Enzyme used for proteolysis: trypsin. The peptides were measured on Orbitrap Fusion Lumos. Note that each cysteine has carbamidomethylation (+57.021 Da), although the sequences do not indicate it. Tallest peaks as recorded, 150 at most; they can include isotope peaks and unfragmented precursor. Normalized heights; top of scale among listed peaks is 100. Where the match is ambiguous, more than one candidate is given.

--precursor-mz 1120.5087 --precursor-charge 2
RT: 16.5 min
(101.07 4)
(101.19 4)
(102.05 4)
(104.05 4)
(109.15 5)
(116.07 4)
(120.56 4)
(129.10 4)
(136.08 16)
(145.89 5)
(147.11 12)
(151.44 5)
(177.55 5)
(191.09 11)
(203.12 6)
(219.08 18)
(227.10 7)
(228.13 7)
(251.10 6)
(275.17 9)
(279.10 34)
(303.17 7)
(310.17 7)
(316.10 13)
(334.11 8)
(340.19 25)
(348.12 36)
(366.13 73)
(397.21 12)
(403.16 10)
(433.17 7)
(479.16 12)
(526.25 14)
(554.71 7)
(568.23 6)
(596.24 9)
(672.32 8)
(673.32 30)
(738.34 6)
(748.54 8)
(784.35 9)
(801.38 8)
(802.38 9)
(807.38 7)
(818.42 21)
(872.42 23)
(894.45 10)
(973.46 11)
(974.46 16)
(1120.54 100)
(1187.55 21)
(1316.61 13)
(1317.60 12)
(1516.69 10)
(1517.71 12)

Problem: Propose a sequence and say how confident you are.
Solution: YDSMVQSLEDVTAQFESYK, 0.99

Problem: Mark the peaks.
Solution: 101.07 (imm(Q)); 102.05 (imm(E)); 104.05 (imm(M)); 129.10 (y1-H2O+); 136.08 (imm(Y)); 147.11 (y1+); 191.09 (int SM-CO); 219.08 (int SM); 228.13 (int VQ); 251.10 (a2+); 279.10 (b2+); 310.17 (y2+); 316.10 (int DSM-H2O); 334.11 (int DSM); 348.12 (b3-H2O+); 366.13 (b3+); 397.21 (y3+); 433.17 (int DSMV); 479.16 (b4-H2O+); 526.25 (y4+); 596.24 (b5+); 673.32 (y5+); 784.35 (y6-NH3+); 801.38 (y6+); 802.38 (y6+ isotope); 872.42 (y7+); 973.46 (y8+); 1187.55 (y10+); 1316.61 (y11+); 1516.69 (y13+)